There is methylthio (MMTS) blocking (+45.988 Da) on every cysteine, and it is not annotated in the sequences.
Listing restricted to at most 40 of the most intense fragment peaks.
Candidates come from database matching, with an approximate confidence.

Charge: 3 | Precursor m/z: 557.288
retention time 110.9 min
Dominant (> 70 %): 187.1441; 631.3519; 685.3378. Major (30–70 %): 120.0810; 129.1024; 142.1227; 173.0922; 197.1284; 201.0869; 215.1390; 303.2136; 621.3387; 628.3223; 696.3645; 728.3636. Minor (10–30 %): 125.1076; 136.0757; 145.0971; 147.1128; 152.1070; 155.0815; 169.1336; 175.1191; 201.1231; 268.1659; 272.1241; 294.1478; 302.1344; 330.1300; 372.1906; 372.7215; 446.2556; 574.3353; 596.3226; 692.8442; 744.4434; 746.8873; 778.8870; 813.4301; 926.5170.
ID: LTAEAEELKPFFM(ox)K (prob. 0.99)
Modified residues: oxidation on M13
Calculated mass: 1668.8433 Da
Observed mass: 1668.842 Da
Order not fixed by the main ion series: A5-E7, P10-F12
Ion assignments:
imm F	120.0810
y1-18	129.1024
internal-TA-28	145.0971
y1	147.1128
internal-TA-18	155.0815
internal-TA	173.0922
a2	187.1441
b2-18	197.1284
internal-AE	201.0869
b2	215.1390
b3-18	268.1659
internal-AEA	272.1241
y2	294.1478
internal-TAE	302.1344
internal-EAE	330.1300
y10-64^2	596.3226
y5-64	621.3387
y10^2	628.3223
y5	685.3378
y11^2	692.8442
y12-64^2	696.3645
y12^2	728.3636
y13-64^2	746.8873
y13^2	778.8870
y6	813.4301
y7	926.5170

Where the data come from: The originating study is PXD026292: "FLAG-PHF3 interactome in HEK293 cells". Species sampled: Homo sapiens. The sample: strain: HEK293T; material: cells (anti-FLAG immunoprecipitate); time: 48 h after transfection. The proteins were cleaved with trypsin. Spectra were recorded on Q Exactive using HCD fragmentation.